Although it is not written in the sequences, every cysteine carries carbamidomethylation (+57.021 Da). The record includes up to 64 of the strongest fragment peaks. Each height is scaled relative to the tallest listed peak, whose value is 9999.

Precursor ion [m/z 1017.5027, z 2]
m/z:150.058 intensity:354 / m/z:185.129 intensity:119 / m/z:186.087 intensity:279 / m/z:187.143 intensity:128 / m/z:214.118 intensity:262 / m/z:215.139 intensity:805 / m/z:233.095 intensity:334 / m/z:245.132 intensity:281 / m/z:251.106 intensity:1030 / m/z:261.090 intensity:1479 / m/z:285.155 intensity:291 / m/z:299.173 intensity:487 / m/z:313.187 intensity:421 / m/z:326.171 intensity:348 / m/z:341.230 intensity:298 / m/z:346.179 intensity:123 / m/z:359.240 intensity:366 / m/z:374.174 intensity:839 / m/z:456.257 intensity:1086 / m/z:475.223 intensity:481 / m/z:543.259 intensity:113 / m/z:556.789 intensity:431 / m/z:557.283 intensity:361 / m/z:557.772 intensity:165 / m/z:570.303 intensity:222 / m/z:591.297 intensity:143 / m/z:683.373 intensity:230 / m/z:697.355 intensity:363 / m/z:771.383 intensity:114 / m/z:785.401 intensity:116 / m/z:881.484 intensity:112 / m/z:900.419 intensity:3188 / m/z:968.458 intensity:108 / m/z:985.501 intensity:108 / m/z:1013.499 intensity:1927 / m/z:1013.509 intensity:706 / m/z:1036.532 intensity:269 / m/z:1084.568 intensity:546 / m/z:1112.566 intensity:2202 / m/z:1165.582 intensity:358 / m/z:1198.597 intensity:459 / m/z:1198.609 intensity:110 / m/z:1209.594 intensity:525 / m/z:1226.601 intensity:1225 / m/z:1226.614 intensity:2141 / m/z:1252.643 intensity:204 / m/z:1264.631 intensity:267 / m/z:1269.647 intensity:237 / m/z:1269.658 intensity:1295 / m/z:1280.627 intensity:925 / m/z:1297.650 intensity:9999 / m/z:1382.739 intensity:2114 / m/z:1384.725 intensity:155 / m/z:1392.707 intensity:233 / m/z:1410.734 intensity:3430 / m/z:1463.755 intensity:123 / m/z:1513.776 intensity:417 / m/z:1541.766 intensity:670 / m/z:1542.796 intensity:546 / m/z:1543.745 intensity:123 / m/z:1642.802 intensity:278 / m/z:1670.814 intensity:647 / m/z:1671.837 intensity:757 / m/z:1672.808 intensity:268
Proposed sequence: ALRN(+0.98)NQSDIVNAIMELTM (0.90); ALRNN(+0.98)QSDIVNAIMELTM (0.10)
Calculated monoisotopic mass: 2032.9922 Da
Precursor mass error: -0.6 ppm
Backbone bonds with an ion: 14 of 17
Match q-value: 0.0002
Residues the ladder does not order: A1-L2, Q6-D8
Peaks accounted for for the first candidate:
150.058 → y1
185.129 → b2
186.087 → int. NA
187.143 → int. LT-CO
214.118 → int. VN
215.139 → int. LT
233.095 → y2-H2O
245.132 → int. IM
251.106 → y2
261.090 → int. ME
285.155 → int. VNA
299.173 → int. NAI
341.230 → b3
346.179 → y3-H2O
374.174 → int. IME
456.257 → b4
475.223 → y4-H2O
556.789 → b10(2+)
570.303 → b5
697.355 → b13-NH3(2+)
771.383 → b14(2+)
900.419 → b8
985.501 → a9
1013.499 → b9
1084.568 → a10
1112.566 → b10
1209.594 → b11-NH3
1226.614 → b11
1269.658 → a12
1280.627 → b12-NH3
1297.650 → b12
1382.739 → a13
1410.734 → b13
1513.776 → a14
1541.766 → b14
1670.814 → b15

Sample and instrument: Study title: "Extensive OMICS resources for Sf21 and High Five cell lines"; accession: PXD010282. The study covers Spodoptera frugiperda and Trichoplusia ni. Cleaved with trypsin. Processing: isotope clusters collapsed and converted to charge 1; other peaks left as measured.